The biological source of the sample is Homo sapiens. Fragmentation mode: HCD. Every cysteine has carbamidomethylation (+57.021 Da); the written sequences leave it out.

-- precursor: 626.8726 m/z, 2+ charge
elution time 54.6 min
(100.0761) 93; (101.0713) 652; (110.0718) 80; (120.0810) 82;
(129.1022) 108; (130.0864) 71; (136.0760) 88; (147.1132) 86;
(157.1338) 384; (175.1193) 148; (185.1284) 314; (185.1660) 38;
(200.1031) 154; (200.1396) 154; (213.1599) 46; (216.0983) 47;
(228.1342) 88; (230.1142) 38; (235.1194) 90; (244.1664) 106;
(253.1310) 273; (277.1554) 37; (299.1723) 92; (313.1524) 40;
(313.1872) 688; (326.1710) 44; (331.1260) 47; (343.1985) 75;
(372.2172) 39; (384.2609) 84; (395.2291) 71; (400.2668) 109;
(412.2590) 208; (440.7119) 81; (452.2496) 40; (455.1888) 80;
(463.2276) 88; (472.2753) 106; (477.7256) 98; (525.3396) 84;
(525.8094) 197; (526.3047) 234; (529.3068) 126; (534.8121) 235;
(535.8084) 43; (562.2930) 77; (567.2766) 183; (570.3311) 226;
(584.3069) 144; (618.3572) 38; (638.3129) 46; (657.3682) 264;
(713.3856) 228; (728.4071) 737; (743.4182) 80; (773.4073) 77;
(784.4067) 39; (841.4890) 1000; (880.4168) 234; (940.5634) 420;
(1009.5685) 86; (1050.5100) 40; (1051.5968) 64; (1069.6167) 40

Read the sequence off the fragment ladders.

The uncharged mass of the precursor at m/z 626.8726 (2+) is 1251.731 Da.

From the C-terminus, the y series, with water plus one proton (19.018) as its origin:
y1 147.1132: +128.0954 = K
y2 244.1664: +97.0532 = P
y3 400.2668: +156.1004 = R
y4 529.3068: +129.0400 = E
y5 657.3682: +128.0614 = Q
y6 728.4071: +71.0389 = A
y7 841.4890: +113.0819 = L/I
y8 940.5634: +99.0744 = V
Delta mass, final y ion to intact peptide (MH+): 312.17 = an unassigned stretch

Starting from a proton (1.007), the b series reads from the N-terminus:
b2 185.1284: +184.1211 = a gap, perhaps A + L/I
b3 313.1872: +128.0588 = Q
b4 412.2590: +99.0718 = V
b5 525.3396: +113.0806 = L/I

So far the sequence reads (184.1211 Da)QVLAQERPK, with masses in place of the unread parts. L is written for L/I.

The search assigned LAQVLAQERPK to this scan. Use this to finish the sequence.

LA weighs 184.121, for the gap of 184.1211.
Calculated mass 1251.730 Da; observed 1251.731 Da.

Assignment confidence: almost certain, 99%
Assignments: 147.1132 = y1; 244.1664 = y2; 400.2668 = y3; 529.3068 = y4; 657.3682 = y5; 728.4071 = y6; 841.4890 = y7; 940.5634 = y8; 534.8121 = y9(2+); 570.3311 = y10(2+); 185.1284 = b2; 313.1872 = b3; 412.2590 = b4; 525.3396 = b5; 129.1022 = y1-H2O; 130.0864 = y1-NH3; 1051.5968 = y9-NH3; 525.8094 = y9-H2O(2+); 395.2291 = b4-NH3; 157.1338 = a2; 384.2609 = a4; 618.3572 = precursor-NH3(2+); 185.1660 = internal-VL-CO; 200.1031 = internal-AQ; 200.1396 = internal-QV-CO; 213.1599 = internal-VL; 228.1342 = internal-QV; 299.1723 = internal-AQV; 101.0713 = imm. Q